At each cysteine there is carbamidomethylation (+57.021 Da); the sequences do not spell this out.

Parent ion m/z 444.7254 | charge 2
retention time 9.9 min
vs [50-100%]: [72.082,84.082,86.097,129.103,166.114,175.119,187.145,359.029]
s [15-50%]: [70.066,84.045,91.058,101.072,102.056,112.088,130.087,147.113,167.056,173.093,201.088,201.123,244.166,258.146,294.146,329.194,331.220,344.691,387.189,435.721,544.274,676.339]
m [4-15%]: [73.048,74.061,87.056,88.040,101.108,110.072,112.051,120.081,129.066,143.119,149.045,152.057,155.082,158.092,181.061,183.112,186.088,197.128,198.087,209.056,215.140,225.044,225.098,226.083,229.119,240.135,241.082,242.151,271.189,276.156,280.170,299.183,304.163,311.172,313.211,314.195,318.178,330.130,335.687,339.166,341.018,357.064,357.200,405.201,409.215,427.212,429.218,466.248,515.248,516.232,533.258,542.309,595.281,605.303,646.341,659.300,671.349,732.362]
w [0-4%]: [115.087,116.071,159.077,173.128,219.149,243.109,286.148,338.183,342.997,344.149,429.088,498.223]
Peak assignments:
m/z 86.10: immonium L/I
m/z 84.08: immonium K-17
m/z 129.10: y1-18
m/z 147.11: y1
m/z 84.05: immonium E-18
m/z 102.06: immonium E
m/z 101.07: a1
m/z 435.72: parent-18(2+)
m/z 130.09: y1-17
m/z 258.15: y2-18
m/z 387.19: y3-18
m/z 516.23: y4-17
m/z 276.16: y2
m/z 226.08: b2-17
m/z 339.17: b3-17
m/z 225.10: b2-18
m/z 533.26: y4
m/z 646.34: y5
m/z 405.20: y3
m/z 101.11: immonium K
m/z 87.06: immonium N
m/z 595.28: b5-18
m/z 515.25: y4-18
m/z 243.11: b2
m/z 338.18: b3-18
Best candidate: QNLQEEK
Chance of being right: 99%
Alternatives: none in contention
Modified residues: none
Monoisotopic mass: 887.4349 Da
Precursor mass error: +1.6 ppm
Backbone bonds with an ion: 5 of 6
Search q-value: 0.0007
Protein match: FAS-associated factor 2 (FAF2, Q96CS3)
Position in protein: 337-343
Neutral mass: 887.436 Da

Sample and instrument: The sample was obtained from Homo sapiens. Experimental condition: treatment: vehicle (DMSO); time: 7 h; method: label-free. The peptides come from proteins digested with trypsin. For these spectra the fragmentation method was HCD.